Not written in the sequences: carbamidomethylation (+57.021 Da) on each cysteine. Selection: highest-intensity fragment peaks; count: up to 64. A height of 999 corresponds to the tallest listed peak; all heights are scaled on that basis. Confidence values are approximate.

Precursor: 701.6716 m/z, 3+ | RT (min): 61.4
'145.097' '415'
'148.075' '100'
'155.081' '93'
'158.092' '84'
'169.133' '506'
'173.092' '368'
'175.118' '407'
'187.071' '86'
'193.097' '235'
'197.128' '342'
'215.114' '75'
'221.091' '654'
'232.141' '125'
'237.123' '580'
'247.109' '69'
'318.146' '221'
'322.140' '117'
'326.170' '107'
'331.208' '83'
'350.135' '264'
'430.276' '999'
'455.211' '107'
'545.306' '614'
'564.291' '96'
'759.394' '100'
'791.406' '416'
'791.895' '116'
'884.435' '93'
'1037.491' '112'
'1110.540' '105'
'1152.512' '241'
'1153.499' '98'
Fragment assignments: 145.097 a2; 155.081 b2-H2O; 158.092 y1-NH3; 169.133 PV-CO internal; 173.092 b2; 175.118 y1; 187.071 GE internal; 193.097 YG-CO internal; 197.128 PV internal; 215.114 y2-NH3; 221.091 YG internal; 232.141 y2; 318.146 b3-H2O; 322.140 TYG internal; 326.170 EPV internal; 331.208 y3; 350.135 YGE internal; 430.276 y4; 455.211 EPVE internal; 545.306 y5; 564.291 y10 2+; 759.394 y7; 791.406 y14 2+; 884.435 y16 2+; 1110.540 y10-NH3
Ranked matches: {"ATYGEPVEEPRDVDDVVGR": "99%"}
PTMs: none; Molecular formula: C89H139N25O34; Theoretical neutral mass: 2101.9916 Da; Bond coverage: 10 of 18; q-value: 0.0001; Observed mass: 2101.993 Da; Residues whose order the peaks leave open: A1-T2, G4-E5, P6-E9, P10-D12, V13-D14

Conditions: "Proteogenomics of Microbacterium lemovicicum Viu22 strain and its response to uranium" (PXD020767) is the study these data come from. Sample origin: Microbacterium sp. LEw-1055. Proteins were proteolysed with trypsin. The data come from Q Exactive HF.